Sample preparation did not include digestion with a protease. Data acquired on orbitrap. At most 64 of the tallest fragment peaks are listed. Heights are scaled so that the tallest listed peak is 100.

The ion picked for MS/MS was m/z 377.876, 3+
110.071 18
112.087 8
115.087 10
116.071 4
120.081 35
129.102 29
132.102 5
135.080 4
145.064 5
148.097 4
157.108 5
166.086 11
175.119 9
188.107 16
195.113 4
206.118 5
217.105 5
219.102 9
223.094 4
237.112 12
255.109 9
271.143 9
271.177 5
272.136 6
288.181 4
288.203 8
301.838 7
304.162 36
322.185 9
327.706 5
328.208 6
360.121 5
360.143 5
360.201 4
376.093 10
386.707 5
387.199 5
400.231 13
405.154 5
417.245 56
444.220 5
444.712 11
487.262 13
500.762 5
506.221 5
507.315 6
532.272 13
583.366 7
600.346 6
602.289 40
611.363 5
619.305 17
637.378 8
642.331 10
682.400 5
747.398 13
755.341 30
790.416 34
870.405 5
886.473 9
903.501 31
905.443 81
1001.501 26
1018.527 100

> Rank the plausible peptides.
LDRKSDERL
Confidence in the match: 99%

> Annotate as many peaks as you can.
immonium R-NH3 (112.087), y1+ (132.102), y2-NH3+ (271.177), y2+ (288.203), y7+++ (301.838), DRK internal (400.231), y3+ (417.245), DRKS internal (487.262), b8++ (500.762), y4+ (532.272), b5+ (600.346), y5+ (619.305), y6+ (747.398), y7-NH3+ (886.473), y7+ (903.501), y8-NH3+ (1001.501), y8+ (1018.527)